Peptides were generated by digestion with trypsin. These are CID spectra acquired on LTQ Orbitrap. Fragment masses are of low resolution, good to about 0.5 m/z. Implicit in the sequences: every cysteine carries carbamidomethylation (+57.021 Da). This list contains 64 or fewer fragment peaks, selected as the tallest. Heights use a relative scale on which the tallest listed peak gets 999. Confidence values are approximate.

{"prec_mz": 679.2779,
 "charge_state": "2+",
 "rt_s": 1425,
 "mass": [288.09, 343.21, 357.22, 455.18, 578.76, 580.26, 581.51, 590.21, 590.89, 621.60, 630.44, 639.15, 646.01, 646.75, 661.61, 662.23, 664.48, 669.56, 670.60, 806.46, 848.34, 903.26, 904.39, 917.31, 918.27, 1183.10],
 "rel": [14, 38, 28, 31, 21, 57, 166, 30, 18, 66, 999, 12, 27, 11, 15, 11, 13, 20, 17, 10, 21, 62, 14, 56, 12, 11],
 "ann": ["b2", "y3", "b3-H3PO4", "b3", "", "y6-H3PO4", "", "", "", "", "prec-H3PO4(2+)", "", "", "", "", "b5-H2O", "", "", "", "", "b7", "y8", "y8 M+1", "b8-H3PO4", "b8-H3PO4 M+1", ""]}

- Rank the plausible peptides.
  MRS[+79.9663]PQPAS[+79.9663]PAR, firm